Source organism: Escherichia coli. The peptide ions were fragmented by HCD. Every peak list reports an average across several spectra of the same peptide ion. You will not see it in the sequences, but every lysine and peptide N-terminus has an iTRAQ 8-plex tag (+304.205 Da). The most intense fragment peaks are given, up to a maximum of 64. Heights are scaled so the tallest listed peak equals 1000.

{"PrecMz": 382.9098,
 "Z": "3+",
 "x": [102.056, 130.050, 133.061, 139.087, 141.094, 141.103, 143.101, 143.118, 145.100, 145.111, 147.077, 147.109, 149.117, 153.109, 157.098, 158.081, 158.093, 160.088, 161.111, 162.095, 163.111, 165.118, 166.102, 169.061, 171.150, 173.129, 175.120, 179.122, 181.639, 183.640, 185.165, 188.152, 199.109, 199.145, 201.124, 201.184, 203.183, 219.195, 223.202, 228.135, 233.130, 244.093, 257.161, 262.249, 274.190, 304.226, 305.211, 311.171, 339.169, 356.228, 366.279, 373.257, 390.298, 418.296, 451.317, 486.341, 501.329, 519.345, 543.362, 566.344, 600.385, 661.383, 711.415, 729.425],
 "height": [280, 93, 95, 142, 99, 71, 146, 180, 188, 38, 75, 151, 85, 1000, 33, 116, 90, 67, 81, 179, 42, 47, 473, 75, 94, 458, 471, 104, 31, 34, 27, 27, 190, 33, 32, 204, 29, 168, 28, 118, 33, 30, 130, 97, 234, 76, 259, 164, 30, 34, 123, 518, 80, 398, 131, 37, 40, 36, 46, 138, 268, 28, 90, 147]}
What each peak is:
m/z 102.056: imm. E
m/z 158.093: y1-NH3
m/z 175.120: y1
m/z 228.135: internal GGI
m/z 244.093: internal EGG
m/z 257.161: y2-NH3
m/z 274.190: y2
m/z 305.211: whole tag
m/z 356.228: y3-NH3
m/z 373.257: y3
m/z 390.298: a1
m/z 418.296: b1
m/z 486.341: y4
m/z 519.345: a2
m/z 543.362: y5
m/z 600.385: y6
m/z 661.383: b4
m/z 711.415: y7-H2O
m/z 729.425: y7
Likeliest peptide: IEGGIVVR
Estimated confidence: confident
Chemical formula: C44[13C]7H91N14[15N]O14 | Intensity explained: 36% | Backbone bonds with an ion: 7 of 7